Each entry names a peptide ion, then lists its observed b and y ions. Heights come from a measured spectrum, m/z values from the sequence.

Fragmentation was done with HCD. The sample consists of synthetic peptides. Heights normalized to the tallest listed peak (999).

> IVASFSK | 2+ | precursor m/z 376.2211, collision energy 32
147.113(659) "y1" / 213.160(240) "b2" / 234.145(999) "y2" / 381.213(330) "y3" /
468.245(370) "y4" / 539.282(949) "y5" / 605.329(60) "b6" / 638.351(430) "y6"

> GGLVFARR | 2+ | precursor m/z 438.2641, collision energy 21
175.119(999) "y1" / 228.134(834) "b3" / 275.166(209) "y4^2" / 324.701(351) "y5^2" /
327.203(406) "b4" / 331.220(77) "y2" / 381.243(230) "y6^2" / 402.257(252) "y3" /
409.753(154) "y7^2" / 474.271(132) "b5" / 549.326(659) "y4" / 648.394(154) "y5" /
701.409(944) "b7"

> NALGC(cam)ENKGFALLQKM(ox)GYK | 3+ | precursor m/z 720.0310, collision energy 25
147.113(50) "y1" / 186.087(280) "b2" / 299.171(270) "b3" / 310.176(60) "y2" /
356.193(40) "b4" / 636.344(40) "y11^2" / 638.311(30) "b12^2" / 642.328(50) "y5" /
757.413(50) "y13^2" / 770.387(70) "y6" / 821.935(60) "y14^2" / 822.930(30) "b15^2" /
883.471(70) "y7" / 901.950(140) "y15^2" / 930.461(999) "y16^2" / 987.003(450) "y17^2" /
1067.592(30) "y9" / 1162.531(30) "b11"

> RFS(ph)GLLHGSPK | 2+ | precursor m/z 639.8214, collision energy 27
147.113(160) "y1" / 244.166(999) "y2" / 304.177(170) "b2" / 331.198(100) "y3" /
388.219(230) "y4" / 471.175(50) "b3" / 474.726(40) "b8^2" / 518.242(130) "b9^2" /
525.278(190) "y5" / 638.362(110) "y6" / 641.281(100) "b5" / 754.365(150) "b6" /
808.468(290) "y8" / 891.424(170) "b7" / 975.466(60) "y9" / 1035.477(170) "b9"

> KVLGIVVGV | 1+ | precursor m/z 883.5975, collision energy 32
228.171(60) "b2" / 274.176(70) "y3" / 341.255(190) "b3" / 373.245(30) "y4" /
398.276(170) "b4" / 511.360(749) "b5" / 610.429(999) "b6" / 656.434(40) "y7" /
709.497(759) "b7" / 755.503(20) "y8" / 766.519(150) "b8"

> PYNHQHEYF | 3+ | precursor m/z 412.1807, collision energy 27
166.086(569) "y1" / 256.616(20) "b4^2" / 261.123(60) "b2" / 329.150(90) "y2" /
389.175(460) "b6^2" / 430.688(30) "y6^2" / 453.696(999) "b7^2" / 487.709(20) "y7^2" /
512.225(70) "b4" / 535.228(190) "b8^2" / 569.241(60) "y8^2" / 595.251(20) "y4" /
640.284(80) "b5" / 777.343(110) "b6" / 906.385(50) "b7"

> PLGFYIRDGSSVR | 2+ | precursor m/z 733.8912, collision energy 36
175.119(892) "y1" / 211.144(357) "b2" / 268.166(428) "b3" / 274.187(71) "y2" /
415.234(107) "b4" / 505.273(999) "y5" / 578.297(143) "b5" / 600.312(71) "y10^2" /
620.300(285) "y6" / 628.823(143) "y11^2" / 685.365(143) "y12^2" / 847.482(36) "b7" /
962.509(500) "b8" / 1193.595(143) "b11" / 1292.663(71) "b12"